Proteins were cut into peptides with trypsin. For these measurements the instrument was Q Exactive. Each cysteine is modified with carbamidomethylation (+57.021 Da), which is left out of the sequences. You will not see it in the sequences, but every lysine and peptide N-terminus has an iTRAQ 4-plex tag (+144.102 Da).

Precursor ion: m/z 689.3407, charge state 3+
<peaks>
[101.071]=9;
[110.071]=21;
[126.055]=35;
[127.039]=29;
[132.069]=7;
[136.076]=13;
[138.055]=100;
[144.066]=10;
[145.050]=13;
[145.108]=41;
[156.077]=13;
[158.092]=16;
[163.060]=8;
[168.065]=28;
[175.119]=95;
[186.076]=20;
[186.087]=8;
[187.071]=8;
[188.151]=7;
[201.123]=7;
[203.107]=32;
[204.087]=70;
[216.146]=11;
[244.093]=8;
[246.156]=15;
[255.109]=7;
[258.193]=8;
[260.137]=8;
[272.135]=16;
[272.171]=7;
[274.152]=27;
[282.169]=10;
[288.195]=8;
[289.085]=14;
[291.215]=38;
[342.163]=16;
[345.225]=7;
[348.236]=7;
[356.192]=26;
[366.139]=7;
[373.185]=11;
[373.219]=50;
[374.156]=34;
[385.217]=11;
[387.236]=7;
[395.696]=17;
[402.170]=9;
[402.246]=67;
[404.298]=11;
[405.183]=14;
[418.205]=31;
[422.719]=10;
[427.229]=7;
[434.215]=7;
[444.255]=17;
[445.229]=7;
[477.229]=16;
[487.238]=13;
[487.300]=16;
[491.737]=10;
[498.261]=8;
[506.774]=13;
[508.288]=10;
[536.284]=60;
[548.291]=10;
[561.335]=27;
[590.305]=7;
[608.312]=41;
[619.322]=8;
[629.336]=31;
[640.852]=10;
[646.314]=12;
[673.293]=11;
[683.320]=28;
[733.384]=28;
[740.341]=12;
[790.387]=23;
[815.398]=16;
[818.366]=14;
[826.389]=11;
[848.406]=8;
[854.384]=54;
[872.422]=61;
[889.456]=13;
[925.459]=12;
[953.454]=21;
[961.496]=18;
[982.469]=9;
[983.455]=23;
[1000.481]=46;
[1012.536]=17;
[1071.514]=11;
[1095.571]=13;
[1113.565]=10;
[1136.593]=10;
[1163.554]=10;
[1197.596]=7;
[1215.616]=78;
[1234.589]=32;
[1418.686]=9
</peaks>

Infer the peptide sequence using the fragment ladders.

Precursor m/z 689.3407, charge 3+, neutral mass 2065.000 Da.

y series (read from the C-terminus; start 19.018, water plus a proton):
y1 175.119: +156.101 = R
y(n) 444.255: +269.136 = an unresolved gap
y(n) 629.336: +185.081 = perhaps A + N, or G + Q (order unknown)
y(n) 815.398: +186.062 = perhaps W, or A + D, or E + G (order unknown)
y(n) 872.422: +57.024 = G
y(n) 1000.481: +128.059 = Q
y(n) 1113.565: +113.084 = L/I
Taking the last y ion from MH+ leaves 952.44 = an unresolved gap

b series, reading in from the N-terminus, initial value a proton (1.007):
b1 274.152: +273.145 = E with the terminal +144.10
b2 373.219: +99.067 = V
b3 536.284: +163.065 = Y
b4 683.320: +147.036 = M(+15.99)
b5 740.341: +57.021 = G
b6 854.384: +114.043 = N
b7 953.454: +99.070 = V

That gives EVYM(ox)GNVLQG{186.062}{185.081}{269.136}R; these steps do not settle the rest. Each L may be isoleucine.

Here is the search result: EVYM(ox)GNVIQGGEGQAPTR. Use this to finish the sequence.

186.062 = GE (calculated 186.064)
185.081 = GQ (calculated 185.080)
269.136 = APT (calculated 269.138)
Whole peptide: calculated 2065.002 Da, measured 2065.000.

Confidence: confident, 99%
Peak annotations:
| m/z | ion |
|---|---|
| 175.119 | y1 |
| 444.255 | y4 |
| 629.336 | y6 |
| 815.398 | y8 |
| 872.422 | y9 |
| 1000.481 | y10 |
| 1113.565 | y11 |
| 274.152 | b1 |
| 373.219 | b2 |
| 536.284 | b3 |
| 683.320 | b4 |
| 740.341 | b5 |
| 854.384 | b6 |
| 953.454 | b7 |
| 158.092 | y1-NH3 |
| 356.192 | y3-NH3 |
| 427.229 | y4-NH3 |
| 982.469 | y10-H2O |
| 983.455 | y10-NH3 |
| 491.737 | y10-H2O 2+ |
| 619.322 | b4-CH4SO |
| 790.387 | b6-CH4SO |
| 889.456 | b7-CH4SO |
| 1234.589 | b10-NH3 |
| 246.156 | a1 |
| 345.225 | a2 |
| 508.288 | a3 |
| 826.389 | a6 |
| 925.459 | a7 |
| 244.093 | internal-GGE |
| 101.071 | imm(Q) |
| 136.076 | imm(Y) |
| 145.108 | tag ion |